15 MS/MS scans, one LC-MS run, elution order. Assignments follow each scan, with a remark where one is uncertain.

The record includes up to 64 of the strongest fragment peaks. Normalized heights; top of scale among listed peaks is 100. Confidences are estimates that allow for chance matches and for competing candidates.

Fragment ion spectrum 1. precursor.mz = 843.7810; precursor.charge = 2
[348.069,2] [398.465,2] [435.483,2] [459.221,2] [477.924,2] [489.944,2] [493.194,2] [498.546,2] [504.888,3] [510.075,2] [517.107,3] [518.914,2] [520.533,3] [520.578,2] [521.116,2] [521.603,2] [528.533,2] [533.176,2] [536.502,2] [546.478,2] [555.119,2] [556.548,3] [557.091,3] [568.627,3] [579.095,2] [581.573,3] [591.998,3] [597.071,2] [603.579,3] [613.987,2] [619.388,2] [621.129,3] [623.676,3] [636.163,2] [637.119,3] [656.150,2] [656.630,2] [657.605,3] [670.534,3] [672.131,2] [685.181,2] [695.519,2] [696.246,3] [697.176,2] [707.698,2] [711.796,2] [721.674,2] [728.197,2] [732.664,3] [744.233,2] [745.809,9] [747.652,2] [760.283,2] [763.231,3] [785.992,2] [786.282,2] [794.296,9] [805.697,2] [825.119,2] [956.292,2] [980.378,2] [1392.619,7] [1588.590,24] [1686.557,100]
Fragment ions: none made
Assignment: no peptide assigned

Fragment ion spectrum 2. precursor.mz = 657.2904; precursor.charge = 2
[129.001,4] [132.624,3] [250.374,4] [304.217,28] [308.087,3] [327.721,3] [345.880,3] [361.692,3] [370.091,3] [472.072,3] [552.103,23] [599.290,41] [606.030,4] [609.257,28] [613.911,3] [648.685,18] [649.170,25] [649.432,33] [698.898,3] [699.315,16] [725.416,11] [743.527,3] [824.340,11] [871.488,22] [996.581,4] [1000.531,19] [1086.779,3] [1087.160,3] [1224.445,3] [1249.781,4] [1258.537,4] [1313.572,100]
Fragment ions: none made
Assignment: unassigned

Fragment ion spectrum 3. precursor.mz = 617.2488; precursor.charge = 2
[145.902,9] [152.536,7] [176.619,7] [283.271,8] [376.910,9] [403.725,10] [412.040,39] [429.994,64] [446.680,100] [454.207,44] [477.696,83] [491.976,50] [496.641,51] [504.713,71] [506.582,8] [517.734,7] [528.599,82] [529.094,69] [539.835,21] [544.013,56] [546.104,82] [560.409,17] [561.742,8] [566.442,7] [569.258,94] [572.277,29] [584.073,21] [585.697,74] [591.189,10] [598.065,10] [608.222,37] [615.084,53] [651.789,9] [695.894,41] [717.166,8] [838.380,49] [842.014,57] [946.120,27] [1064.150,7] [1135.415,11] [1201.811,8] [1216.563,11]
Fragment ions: none made
Assignment: no reliable match

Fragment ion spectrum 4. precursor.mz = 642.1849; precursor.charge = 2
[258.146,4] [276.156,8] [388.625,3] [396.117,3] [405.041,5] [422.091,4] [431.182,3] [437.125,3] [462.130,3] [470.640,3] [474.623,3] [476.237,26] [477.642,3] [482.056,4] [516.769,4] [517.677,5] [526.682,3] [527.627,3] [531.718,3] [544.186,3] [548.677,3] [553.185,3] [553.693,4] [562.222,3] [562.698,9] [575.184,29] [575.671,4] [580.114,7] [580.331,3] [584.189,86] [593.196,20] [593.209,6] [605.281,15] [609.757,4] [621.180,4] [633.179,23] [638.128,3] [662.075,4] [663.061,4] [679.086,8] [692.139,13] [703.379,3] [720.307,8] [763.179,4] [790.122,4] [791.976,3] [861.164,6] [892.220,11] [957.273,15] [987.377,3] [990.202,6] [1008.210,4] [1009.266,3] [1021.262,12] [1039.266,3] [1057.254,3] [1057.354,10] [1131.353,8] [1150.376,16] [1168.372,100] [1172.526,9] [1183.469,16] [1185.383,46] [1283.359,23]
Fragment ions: none made
Assignment: no reliable match

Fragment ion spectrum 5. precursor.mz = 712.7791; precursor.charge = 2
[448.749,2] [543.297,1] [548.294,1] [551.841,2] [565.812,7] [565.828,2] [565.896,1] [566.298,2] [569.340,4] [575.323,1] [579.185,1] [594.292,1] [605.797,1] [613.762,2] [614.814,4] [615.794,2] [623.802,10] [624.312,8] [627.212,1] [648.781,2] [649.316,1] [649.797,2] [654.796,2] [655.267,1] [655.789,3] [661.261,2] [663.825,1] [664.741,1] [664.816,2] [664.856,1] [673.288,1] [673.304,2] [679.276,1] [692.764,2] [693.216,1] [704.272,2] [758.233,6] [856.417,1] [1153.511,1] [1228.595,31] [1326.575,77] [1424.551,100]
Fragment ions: none made
Assignment: no confident match

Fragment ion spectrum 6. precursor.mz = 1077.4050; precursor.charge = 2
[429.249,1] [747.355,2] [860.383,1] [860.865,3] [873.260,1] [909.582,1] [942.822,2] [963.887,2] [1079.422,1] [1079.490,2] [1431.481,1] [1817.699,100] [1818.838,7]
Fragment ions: none made
Assignment: no reliable match

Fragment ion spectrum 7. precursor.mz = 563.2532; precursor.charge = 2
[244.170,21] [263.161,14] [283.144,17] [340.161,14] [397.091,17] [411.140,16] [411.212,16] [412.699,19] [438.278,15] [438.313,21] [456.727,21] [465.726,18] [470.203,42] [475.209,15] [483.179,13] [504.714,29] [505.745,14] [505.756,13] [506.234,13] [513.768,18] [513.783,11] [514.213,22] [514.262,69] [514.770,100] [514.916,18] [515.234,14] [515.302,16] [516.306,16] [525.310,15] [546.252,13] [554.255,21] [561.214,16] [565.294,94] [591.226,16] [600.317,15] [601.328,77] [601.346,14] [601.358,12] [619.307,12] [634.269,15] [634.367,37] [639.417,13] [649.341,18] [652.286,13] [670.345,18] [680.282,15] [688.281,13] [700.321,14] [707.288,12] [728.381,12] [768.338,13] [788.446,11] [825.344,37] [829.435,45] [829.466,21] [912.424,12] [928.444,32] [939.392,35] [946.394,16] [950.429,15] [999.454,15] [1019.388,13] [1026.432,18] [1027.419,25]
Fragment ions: 601.328 = y5 | 768.338 = y6 | 825.344 = y7 | 939.392 = y8 | 470.203 = y8++ | 1026.432 = y9 | 670.345 = y6-H3PO4 | 928.444 = y9-H3PO4 | 504.714 = y9-H2O++ | 283.144 = b3-H2O | 340.161 = b4-H2O | 514.262 = p-H3PO4++ | 554.255 = p-H2O++
Assignment: VSNGS[Phospho]PSLER, 0.75

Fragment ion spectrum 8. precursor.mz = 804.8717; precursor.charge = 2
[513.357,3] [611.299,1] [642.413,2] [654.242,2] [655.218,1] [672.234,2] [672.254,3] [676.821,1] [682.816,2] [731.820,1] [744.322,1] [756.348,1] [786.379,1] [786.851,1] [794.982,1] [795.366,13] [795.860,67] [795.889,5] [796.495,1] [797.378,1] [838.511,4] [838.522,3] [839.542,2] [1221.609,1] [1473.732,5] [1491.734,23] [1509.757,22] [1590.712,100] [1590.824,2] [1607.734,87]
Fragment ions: none made
Assignment: unidentified

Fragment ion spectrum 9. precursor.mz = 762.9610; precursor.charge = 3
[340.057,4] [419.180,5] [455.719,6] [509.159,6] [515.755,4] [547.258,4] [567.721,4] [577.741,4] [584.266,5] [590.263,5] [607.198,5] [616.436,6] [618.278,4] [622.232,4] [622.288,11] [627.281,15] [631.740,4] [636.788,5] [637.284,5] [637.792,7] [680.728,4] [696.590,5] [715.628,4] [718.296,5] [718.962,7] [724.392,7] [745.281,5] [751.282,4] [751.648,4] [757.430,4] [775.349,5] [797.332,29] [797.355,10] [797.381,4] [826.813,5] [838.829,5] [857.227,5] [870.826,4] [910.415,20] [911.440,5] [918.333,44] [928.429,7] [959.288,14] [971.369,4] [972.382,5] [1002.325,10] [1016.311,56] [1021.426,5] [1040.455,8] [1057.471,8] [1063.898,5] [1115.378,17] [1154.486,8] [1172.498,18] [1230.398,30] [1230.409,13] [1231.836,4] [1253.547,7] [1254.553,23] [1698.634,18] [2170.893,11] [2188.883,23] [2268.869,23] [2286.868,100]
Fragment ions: none made
Assignment: no reliable match

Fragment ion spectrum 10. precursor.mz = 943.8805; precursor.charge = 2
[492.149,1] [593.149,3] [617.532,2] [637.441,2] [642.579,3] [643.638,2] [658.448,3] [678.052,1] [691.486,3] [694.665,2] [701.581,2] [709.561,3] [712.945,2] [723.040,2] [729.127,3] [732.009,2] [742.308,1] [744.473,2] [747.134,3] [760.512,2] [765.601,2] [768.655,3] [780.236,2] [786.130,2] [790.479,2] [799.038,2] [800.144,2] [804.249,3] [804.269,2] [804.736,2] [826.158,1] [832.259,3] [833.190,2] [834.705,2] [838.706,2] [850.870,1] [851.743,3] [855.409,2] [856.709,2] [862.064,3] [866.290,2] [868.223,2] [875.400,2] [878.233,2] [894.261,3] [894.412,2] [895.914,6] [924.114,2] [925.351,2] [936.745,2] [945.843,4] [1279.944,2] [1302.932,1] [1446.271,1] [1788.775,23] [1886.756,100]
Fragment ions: none made
Assignment: no confident match

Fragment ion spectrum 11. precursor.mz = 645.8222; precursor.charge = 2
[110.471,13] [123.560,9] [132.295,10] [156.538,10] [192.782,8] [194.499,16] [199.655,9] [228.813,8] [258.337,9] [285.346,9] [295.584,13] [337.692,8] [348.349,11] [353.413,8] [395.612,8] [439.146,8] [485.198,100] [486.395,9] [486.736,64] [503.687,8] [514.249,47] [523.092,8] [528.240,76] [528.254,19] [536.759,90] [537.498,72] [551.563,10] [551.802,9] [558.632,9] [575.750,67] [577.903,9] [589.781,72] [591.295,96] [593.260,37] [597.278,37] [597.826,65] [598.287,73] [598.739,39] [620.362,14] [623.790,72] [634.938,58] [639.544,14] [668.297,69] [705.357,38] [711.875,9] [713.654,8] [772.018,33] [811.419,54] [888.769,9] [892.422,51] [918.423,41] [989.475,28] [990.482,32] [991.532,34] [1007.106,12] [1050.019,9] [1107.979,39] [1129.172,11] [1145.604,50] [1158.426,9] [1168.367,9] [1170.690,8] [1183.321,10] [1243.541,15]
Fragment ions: 593.260 = y5 | 918.423 = y8 | 989.475 = y9 | 990.482 = y9 isotope
Assignment: LTSAEVPMATDR, 0.55

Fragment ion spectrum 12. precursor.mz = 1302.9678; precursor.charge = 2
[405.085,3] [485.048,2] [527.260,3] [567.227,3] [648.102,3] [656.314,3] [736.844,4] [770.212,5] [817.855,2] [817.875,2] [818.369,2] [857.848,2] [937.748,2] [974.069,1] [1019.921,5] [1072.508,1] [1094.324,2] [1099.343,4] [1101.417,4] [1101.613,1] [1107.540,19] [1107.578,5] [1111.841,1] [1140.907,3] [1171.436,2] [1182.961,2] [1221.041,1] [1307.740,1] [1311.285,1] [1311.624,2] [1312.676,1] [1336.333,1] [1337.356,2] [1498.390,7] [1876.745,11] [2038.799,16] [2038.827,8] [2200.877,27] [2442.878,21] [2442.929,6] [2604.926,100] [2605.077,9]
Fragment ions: none made
Assignment: no peptide assigned

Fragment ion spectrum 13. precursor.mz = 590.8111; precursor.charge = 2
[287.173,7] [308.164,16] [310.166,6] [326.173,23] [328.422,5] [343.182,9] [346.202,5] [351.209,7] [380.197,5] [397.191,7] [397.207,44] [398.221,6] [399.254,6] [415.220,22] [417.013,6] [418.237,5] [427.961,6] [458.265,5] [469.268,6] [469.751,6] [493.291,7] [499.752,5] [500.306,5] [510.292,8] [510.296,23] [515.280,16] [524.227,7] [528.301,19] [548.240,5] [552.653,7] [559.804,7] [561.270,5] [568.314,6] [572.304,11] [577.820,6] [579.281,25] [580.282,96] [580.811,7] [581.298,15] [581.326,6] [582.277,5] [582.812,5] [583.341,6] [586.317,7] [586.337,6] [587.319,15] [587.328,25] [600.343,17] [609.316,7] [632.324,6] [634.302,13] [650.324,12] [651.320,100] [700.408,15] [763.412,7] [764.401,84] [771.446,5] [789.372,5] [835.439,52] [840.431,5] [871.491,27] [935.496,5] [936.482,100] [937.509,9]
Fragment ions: none made
Assignment: not identified

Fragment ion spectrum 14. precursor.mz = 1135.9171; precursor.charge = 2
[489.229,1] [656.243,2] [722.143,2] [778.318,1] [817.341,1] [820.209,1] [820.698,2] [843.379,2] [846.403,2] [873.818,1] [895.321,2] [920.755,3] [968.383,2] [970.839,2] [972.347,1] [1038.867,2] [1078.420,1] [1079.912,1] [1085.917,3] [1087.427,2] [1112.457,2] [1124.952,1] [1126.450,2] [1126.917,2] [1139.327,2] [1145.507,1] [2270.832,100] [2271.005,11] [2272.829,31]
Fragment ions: none made
Assignment: unassigned

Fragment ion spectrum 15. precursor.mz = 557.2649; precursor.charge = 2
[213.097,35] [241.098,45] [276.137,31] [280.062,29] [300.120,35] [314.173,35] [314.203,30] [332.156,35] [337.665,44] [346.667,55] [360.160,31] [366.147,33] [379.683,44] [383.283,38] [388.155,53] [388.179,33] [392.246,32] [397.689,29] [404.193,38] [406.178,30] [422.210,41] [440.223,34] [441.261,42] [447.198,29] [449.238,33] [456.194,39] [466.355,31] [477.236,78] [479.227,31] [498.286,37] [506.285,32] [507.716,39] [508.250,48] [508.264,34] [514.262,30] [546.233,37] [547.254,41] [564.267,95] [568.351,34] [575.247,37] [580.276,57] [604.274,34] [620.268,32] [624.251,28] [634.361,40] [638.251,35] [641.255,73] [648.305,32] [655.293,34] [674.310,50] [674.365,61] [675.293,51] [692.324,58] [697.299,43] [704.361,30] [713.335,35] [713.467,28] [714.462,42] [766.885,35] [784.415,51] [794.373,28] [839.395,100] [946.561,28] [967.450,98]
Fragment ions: none made
Assignment: no confident match

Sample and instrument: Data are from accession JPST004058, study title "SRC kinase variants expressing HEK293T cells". Species of origin: Homo sapiens. Conditions of this sample: strain: HEK293T; material: cell lysate; extract: TiO2 phosphopeptide enrichment; genotype: GFP only (control). The digesting enzyme was trypsin.